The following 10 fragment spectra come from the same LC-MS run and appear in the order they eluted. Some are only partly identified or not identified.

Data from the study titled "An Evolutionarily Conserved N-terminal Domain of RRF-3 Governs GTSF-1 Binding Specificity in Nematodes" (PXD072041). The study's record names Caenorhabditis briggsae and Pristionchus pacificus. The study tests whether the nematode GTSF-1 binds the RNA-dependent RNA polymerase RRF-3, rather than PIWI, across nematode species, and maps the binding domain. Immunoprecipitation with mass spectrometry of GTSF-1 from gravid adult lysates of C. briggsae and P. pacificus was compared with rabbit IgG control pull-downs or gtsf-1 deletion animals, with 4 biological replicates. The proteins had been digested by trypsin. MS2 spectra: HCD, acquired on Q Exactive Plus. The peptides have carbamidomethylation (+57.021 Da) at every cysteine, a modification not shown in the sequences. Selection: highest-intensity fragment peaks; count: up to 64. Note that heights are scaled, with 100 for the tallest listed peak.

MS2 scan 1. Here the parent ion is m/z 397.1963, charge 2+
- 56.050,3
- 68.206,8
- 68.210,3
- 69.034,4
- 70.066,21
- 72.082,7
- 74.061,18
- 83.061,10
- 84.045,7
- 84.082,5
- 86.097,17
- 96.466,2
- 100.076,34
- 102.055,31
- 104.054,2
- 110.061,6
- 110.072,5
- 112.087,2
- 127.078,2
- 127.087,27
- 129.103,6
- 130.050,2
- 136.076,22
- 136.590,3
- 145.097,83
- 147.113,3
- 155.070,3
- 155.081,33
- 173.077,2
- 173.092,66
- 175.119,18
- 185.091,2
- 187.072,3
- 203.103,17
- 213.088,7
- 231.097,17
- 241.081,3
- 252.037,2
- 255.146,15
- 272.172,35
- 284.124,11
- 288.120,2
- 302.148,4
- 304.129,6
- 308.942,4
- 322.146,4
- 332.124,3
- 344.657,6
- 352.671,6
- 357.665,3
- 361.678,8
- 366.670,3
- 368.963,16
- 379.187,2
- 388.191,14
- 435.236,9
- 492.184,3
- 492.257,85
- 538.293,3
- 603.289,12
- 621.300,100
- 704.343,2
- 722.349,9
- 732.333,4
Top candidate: ATEGYPR [95%]
Explained peaks: immonium P = 70.066, immonium T = 74.061, immonium E-H2O = 84.045, immonium E = 102.055, immonium R-NH3 = 112.087, immonium Y = 136.076, a2 = 145.097, b2-H2O = 155.081, b2 = 173.092, y1 = 175.119, EG internal = 187.072, TE-CO internal = 203.103, TE-H2O internal = 213.088, TE internal = 231.097, y2-NH3 = 255.146, y2 = 272.172, b3-H2O = 284.124, TEG internal = 288.120, y5-H2O++ = 302.148, y6-H2O++ = 352.671, y6++ = 361.678, precursor-H2O++ = 388.191, y3 = 435.236, y4 = 492.257, y5-H2O = 603.289, y5 = 621.300, y6-H2O = 704.343, y6 = 722.349

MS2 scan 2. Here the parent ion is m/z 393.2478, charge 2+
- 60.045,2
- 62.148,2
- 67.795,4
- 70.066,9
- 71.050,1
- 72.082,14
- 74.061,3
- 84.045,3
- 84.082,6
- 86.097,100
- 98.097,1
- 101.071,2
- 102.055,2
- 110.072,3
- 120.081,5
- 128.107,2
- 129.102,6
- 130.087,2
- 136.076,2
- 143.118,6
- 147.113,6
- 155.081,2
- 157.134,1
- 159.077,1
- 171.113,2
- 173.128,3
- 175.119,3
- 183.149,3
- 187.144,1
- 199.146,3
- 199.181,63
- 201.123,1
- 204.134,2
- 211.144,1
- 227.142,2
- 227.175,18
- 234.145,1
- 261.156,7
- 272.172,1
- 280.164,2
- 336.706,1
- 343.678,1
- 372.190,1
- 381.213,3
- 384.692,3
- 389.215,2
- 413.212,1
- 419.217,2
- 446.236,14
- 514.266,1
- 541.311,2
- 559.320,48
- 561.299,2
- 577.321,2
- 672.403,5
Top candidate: LIIGQGGK [99%]
Explained peaks: immonium Q-NH3 = 84.045, immonium K-NH3 = 84.082, immonium L/I = 86.097, immonium Q = 101.071, y1-H2O = 129.102, y1-NH3 = 130.087, IG-CO internal = 143.118, y1 = 147.113, IG internal = 171.113, a2 = 199.181, y2 = 204.134, b2 = 227.175, y3 = 261.156, y6++ = 280.164, y7++ = 336.706, y4-NH3 = 372.190, y4 = 389.215, y5 = 446.236, y6 = 559.320, y7 = 672.403

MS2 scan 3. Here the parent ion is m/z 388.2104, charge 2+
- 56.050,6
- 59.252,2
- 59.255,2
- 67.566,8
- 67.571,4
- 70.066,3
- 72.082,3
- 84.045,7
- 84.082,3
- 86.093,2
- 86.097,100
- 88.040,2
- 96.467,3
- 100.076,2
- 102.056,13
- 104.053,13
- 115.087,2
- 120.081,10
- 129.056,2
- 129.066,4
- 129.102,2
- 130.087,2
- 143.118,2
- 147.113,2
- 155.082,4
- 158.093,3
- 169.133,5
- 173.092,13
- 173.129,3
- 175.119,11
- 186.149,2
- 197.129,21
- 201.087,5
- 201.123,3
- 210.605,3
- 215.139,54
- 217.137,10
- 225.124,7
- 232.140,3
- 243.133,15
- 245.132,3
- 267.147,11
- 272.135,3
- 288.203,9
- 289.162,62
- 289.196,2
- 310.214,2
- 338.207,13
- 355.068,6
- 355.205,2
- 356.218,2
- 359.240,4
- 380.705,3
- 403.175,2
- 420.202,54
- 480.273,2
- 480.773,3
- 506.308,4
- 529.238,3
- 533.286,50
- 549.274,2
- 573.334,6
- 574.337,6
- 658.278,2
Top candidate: EILMGGR [85%]; something unlisted [15%]
Explained peaks: immonium E-H2O = 84.045, immonium L/I = 86.097, a1 = 102.056, immonium M = 104.053, y1-NH3 = 158.093, y1 = 175.119, y4++ = 210.605, a2 = 215.139, LM-CO internal = 217.137, b2-H2O = 225.124, y2 = 232.140, b2 = 243.133, LM internal = 245.132, y5++ = 267.147, y3-NH3 = 272.135, y3 = 289.162, b3-H2O = 338.207, b3 = 356.218, y4-NH3 = 403.175, y4 = 420.202, y5 = 533.286

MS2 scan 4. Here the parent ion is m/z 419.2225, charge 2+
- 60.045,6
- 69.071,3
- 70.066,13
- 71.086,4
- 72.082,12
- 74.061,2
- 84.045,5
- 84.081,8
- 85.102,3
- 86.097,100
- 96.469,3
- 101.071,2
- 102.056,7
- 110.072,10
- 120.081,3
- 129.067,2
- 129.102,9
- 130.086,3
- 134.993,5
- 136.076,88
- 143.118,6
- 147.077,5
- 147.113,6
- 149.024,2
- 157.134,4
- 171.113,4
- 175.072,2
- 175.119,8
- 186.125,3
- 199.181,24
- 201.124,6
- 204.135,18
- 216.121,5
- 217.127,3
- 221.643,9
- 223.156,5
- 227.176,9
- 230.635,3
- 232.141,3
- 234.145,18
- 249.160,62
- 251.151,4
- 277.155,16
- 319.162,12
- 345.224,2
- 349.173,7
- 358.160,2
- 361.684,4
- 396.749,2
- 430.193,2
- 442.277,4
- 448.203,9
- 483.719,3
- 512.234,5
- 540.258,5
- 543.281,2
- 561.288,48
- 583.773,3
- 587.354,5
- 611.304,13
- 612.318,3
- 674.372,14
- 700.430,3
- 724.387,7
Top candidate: YLLEDGK [98%]
Explained peaks: immonium E-H2O = 84.045, immonium K-NH3 = 84.081, immonium L/I = 86.097, immonium E = 102.056, y1-H2O = 129.102, y1-NH3 = 130.086, immonium Y = 136.076, y1 = 147.113, y2-H2O = 186.125, LL-CO internal = 199.181, y2 = 204.135, LL internal = 227.176, a2 = 249.160, b2 = 277.155, y3 = 319.162, LED internal = 358.160, y4-H2O = 430.193, y4 = 448.203, y5-H2O = 543.281, y5 = 561.288, y6 = 674.372

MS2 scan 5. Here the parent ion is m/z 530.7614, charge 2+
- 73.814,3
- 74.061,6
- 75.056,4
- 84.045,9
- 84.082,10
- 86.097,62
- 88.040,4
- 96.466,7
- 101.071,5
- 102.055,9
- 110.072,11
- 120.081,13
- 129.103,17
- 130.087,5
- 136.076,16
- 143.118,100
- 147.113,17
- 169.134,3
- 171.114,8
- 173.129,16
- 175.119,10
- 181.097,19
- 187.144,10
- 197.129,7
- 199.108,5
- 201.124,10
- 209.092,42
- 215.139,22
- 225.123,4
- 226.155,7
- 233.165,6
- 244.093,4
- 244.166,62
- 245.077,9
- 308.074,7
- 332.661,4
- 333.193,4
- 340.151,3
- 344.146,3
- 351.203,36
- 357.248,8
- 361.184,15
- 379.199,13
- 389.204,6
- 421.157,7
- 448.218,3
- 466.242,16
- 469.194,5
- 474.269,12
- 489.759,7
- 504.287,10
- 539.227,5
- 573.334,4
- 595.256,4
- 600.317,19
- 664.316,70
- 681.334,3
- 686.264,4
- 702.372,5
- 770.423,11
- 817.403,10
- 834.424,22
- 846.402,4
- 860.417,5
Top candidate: EPGICM[+15.9949]LPK [99%]
Explained peaks: immonium E-H2O = 84.045, immonium K-NH3 = 84.082, immonium L/I = 86.097, a1 = 102.055, y1-H2O = 129.103, y1-NH3 = 130.087, GI-CO internal = 143.118, y1 = 147.113, GI internal = 171.114, a2 = 199.108, b2-H2O = 209.092, y2-H2O = 226.155, y2 = 244.166, CM[+15.9949] internal = 308.074, y5++ = 332.661, y3 = 357.248, b4-H2O = 379.199, y6++ = 389.204, ICM[+15.9949] internal = 421.157, y8++ = 466.242, y4 = 504.287, b5-H2O = 539.227, y5-CH4SO = 600.317, y5 = 664.316, b6-H2O = 686.264, y7-CH4SO = 770.423, y7-NH3 = 817.403, y7 = 834.424

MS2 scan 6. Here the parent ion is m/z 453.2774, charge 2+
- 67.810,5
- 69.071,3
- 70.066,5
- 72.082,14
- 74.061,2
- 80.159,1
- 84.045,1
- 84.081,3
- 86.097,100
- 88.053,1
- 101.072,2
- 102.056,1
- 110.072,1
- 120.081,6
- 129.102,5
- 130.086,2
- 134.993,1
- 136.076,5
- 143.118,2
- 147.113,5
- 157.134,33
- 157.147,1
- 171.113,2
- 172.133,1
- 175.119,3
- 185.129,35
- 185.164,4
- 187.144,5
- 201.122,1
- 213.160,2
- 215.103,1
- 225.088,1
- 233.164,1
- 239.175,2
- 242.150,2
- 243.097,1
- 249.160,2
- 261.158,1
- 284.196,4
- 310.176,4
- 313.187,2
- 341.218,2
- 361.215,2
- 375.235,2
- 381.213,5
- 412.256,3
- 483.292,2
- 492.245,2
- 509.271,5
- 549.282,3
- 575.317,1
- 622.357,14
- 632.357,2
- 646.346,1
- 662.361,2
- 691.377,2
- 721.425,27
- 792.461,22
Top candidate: IAGLGLYAK [75%]; something unlisted [25%]
Explained peaks: immonium K-NH3 = 84.081, immonium L/I = 86.097, y1-H2O = 129.102, y1-NH3 = 130.086, immonium Y = 136.076, GL-CO internal = 143.118, y1 = 147.113, a2 = 157.134, GL internal = 171.113, b2 = 185.129, y2-NH3 = 201.122, b3 = 242.150, LGL internal = 284.196, GLGL internal = 341.218, y7++ = 361.215, y3 = 381.213, b5 = 412.256, y7 = 721.425, y8 = 792.461

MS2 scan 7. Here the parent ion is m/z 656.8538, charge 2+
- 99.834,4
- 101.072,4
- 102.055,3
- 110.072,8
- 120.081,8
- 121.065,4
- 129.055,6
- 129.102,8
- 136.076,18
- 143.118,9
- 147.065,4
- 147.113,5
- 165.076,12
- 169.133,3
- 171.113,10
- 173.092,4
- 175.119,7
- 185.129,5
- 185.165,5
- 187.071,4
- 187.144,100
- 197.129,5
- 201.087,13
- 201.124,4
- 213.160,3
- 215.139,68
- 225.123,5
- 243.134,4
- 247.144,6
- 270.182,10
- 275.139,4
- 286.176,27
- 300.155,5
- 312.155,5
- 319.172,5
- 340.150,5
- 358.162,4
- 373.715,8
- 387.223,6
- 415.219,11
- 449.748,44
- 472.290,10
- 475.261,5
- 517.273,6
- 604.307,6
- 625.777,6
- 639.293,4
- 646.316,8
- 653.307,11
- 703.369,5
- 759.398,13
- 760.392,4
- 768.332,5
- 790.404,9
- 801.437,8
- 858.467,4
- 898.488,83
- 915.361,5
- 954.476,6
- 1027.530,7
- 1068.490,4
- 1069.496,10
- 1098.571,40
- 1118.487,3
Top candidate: TIAEPPSEEVLK [80%]; something unlisted [20%]
Explained peaks: immonium E = 102.055, y1-H2O = 129.102, y1 = 147.113, AE-CO internal = 173.092, IA internal = 185.129, VL-CO internal = 185.165, a2 = 187.144, b2-H2O = 197.129, AE internal = 201.087, VL internal = 213.160, b2 = 215.139, b3 = 286.176, EEV-H2O internal = 340.150, EEV internal = 358.162, a4 = 387.223, b4 = 415.219, y8++ = 449.748, y7 = 801.437, y8 = 898.488, y9 = 1027.530, y10 = 1098.571

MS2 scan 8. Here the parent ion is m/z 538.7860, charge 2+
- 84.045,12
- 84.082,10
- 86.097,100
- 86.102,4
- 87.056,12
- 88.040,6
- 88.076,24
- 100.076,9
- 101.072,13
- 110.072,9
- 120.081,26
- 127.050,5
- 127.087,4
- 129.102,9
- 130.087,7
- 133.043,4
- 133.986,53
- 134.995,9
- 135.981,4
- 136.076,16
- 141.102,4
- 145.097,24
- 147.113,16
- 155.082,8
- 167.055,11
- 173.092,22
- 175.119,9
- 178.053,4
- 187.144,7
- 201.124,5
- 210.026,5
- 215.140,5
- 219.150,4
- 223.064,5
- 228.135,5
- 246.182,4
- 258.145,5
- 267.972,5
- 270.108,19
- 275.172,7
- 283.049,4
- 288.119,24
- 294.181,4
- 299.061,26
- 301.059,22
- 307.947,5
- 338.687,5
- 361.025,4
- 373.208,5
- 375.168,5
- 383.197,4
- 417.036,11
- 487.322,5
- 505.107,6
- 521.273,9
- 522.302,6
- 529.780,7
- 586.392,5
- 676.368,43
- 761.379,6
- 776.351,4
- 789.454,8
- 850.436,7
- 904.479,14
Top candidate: ATDLPEGVFK [85%]; something unlisted [15%]
Explained peaks: immonium E-H2O = 84.045, immonium K-NH3 = 84.082, immonium L/I = 86.097, immonium D = 88.040, immonium F = 120.081, y1-H2O = 129.102, y1-NH3 = 130.087, a2 = 145.097, y1 = 147.113, b2-H2O = 155.082, b2 = 173.092, b3-H2O = 270.108, b3 = 288.119, y2 = 294.181, y6++ = 338.687, b4-H2O = 383.197, precursor-H2O++ = 529.780, y6 = 676.368, y7 = 789.454, y8 = 904.479

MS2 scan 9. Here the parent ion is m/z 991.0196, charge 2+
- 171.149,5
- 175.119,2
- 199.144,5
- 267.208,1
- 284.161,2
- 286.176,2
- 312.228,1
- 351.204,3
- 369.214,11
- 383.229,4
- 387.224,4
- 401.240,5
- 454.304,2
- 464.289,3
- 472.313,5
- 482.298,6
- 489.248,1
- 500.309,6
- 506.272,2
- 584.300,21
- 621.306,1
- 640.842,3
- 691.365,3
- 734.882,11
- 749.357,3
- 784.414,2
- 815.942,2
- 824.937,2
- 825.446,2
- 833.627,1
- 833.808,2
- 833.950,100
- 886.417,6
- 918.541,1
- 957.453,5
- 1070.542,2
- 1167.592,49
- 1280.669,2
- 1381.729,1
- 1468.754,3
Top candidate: unidentified

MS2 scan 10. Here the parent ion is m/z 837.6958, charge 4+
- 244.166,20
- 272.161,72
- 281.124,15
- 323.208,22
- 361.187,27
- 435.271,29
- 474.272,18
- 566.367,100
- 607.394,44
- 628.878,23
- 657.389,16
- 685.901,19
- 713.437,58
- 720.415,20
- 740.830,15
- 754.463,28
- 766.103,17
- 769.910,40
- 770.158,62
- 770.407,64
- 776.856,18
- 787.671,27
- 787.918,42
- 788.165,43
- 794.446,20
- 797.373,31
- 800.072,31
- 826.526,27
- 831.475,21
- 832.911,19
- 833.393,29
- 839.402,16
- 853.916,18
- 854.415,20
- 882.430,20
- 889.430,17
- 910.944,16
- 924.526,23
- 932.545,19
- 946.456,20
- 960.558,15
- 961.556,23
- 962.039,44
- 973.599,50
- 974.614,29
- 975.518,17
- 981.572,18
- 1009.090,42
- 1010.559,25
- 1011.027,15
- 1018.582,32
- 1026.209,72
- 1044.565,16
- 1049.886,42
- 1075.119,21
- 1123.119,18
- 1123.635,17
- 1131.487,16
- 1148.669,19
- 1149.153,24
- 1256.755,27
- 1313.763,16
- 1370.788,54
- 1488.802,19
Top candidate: unknown